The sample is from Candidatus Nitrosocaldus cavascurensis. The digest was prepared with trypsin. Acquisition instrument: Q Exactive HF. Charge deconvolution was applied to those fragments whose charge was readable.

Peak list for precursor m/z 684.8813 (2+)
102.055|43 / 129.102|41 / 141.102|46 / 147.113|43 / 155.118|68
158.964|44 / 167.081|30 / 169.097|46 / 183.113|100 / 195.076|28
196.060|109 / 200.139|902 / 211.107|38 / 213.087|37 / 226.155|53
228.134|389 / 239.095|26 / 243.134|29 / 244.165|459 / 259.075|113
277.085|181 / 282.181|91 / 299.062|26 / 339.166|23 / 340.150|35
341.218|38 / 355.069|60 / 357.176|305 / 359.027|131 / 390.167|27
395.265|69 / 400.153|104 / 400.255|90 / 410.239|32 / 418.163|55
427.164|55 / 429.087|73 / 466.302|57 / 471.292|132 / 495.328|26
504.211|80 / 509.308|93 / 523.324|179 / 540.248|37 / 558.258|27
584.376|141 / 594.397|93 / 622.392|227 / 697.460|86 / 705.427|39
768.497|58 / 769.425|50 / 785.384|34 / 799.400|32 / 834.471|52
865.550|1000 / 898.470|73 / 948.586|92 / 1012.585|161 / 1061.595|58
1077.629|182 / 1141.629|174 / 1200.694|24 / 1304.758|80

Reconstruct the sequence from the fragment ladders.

The neutral mass calculated from the precursor m/z 684.8813 and charge 2+ is 1367.748 Da.

y ladder (C-terminus first), start = water + proton (19.018):
y1 147.113: +128.095 = K
y2 244.165: +97.052 = P
y 400.255: +156.090 = a mass that would fit R, or G + V
y 471.292: +71.037 = A
y 584.376: +113.084 = L/I
y 697.460: +113.084 = L/I
y 768.497: +71.037 = A
y 865.550: +97.053 = P
y 1012.585: +147.035 = M(+15.99)
y 1141.629: +129.044 = E
Remaining mass between the last y ion and MH+: 227.13 = a mass that would fit A + R, or L/I + N, or Q + V

b series from the N-terminal end, starting value H+ (1.007):
b2 228.134: +227.127 = a mass that would fit A + R, or L/I + N, or Q + V
b3 357.176: +129.042 = E
b4 504.211: +147.035 = M(+15.99)
b 785.384: +281.173 = unidentified residues
b 898.470: +113.086 = L/I

What the steps support is [227.127 Da]EM(ox)PALLA[156.090 Da]PK; they leave the rest open. Leu and Ile weigh the same, so both are written L.

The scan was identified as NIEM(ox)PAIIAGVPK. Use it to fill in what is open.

NI accounts for the 227.127 gap (calc. 227.127).
GV accounts for the 156.090 gap (calc. 156.090).
Calculated mass 1367.748 Da; observed 1367.748 Da.

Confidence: almost certain
Fragment ions: y1 (147.11); y2 (244.17); y4 (400.26); y5 (471.29); y6 (584.38); y7 (697.46); y8 (768.50); y9 (865.55); y10 (1012.59); y11 (1141.63); b2 (228.13); b3 (357.18); b4 (504.21); b7 (785.38); b8 (898.47); y1-H2O (129.10); y2-H2O (226.16); y10-CH4SO (948.59); y11-CH4SO (1077.63); b2-NH3 (211.11); b3-H2O (339.17); b3-NH3 (340.15); b8-CH4SO (834.47); b11-CH4SO (1061.60); a2 (200.14); internal PA-CO (141.10); internal PA (169.10); internal IE (243.13); internal EM(ox)-H2O (259.08); internal EM(ox) (277.09); internal PAI (282.18); internal IAGV (341.22); internal IEM(ox) (390.17); internal PAII (395.27); internal PAIIA (466.30); internal PAIIAG (523.32); imm E (102.06)